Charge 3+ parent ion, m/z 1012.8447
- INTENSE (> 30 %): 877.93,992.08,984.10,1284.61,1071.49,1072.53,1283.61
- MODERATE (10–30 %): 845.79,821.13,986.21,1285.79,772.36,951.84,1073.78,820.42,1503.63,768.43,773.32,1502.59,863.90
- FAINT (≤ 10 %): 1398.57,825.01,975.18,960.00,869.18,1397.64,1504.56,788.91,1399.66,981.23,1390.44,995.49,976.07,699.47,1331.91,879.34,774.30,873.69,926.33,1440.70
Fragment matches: 772.36 y5, 1071.49 y8, 1283.61 y10, 1397.64 y11, 699.47 y11^2, 1502.59 b12, 820.42 b13^2, 1073.78 b18-H2O^2 or b18-NH3^2, 773.32 y5 iso1
Candidate peptides:
- (+229.16)-SM(+15.99)TSSFLSSSEIHNPDPTTPLGEK(+229.16) (strong, 90%)
Mods: a TMT 6/10/11-plex tag on the N-terminus, oxidation on M2 and a TMT 6/10/11-plex tag on K24; Formula: C125[13C]8H212N30[15N]2O46S; Calculated mass: 3035.5163 Da; Mass error: -1.3 ppm; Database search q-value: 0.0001; Protein match: Reticulon-3 (Rtn3, Q9ES97); Taxon: Mus musculus; Residues whose order the peaks leave open: S1-I12, P15-D16, P17-T19, P20-K24

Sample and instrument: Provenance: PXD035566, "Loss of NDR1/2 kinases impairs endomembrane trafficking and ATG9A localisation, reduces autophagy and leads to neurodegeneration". Species sampled: Mus musculus. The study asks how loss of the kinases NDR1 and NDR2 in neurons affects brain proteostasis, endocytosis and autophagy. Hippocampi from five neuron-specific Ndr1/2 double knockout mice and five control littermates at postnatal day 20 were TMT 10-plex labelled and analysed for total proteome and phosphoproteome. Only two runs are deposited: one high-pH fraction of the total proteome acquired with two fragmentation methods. Sample details: strain: C57BL/6J background; material: hippocampus; time: postnatal day 20; extract: total proteome (phospho-enrichment flow-through), high-pH reversed-phase fraction; tmt mix: 5 control and 5 Ndr1/2 double knockout hippocampi; fraction: high-pH fraction 4. Digestion enzyme: trypsin. Note that the data were acquired on Orbitrap Eclipse with CID fragmentation. Fragments were measured at unit resolution, so match them within 0.5 m/z.